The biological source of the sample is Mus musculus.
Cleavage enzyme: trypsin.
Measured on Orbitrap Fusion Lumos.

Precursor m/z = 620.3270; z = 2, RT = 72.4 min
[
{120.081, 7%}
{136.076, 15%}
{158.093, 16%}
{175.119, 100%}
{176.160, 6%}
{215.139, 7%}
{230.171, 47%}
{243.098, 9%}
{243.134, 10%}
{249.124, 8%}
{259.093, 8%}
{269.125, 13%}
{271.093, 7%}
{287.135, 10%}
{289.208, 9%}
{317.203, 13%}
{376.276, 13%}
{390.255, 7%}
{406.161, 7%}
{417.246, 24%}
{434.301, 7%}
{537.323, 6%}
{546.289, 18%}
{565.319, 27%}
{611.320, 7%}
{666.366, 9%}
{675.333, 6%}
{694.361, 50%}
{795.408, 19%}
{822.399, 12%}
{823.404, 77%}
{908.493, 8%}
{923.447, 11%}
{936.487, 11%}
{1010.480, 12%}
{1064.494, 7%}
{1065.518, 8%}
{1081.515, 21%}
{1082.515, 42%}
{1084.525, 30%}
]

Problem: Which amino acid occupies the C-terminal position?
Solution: Arginine, R.

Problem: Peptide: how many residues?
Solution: 8 residues in total.

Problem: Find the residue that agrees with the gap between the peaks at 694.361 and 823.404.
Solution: The observed gap, 129.043, agrees with the residue mass of glutamate (E), 129.043.

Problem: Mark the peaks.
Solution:
- y1+ +R, 175.12
- y3+ +LE, 417.25
- y4+ +E, 546.29
- y5+ +E, 675.33
- y6+ +F, 822.40
- y7+ +T, 923.45
- b1+ +[+229.1629]-S, 317.20
- b3+ +TF, 565.32
- b4+ +E, 694.36
- b5+ +E, 823.40
- b6+ +L, 936.49
- y1-NH3+, 158.09
- y2-NH3+, 287.14
- a1+, 289.21
- a2+, 390.26
- a3+, 537.32
- a4+, 666.37
- a5+, 795.41
- a6+, 908.49
- p-H2O++, 611.32
- internal-EL-CO, 215.14
- internal-EL, 243.13
- internal-TF, 249.12
- internal-EE, 259.09
- internal-FEE, 406.16
- imm. F, 120.08
- tag ion, 230.17

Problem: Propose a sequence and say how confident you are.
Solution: [+229.1629]-STFEELER
Estimated confidence: confident, 99%

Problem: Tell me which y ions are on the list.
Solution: y1, y3, y4, y5, y6 and y7.

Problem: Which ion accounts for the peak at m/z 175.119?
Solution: The ion observed at m/z 175.119 is y1+. It represents the last residue (R), charge 1+.

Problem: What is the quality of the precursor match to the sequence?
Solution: The m/z calculates to 620.3246, so the error is +3.9 ppm.

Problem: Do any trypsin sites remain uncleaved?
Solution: Missed sites: 0.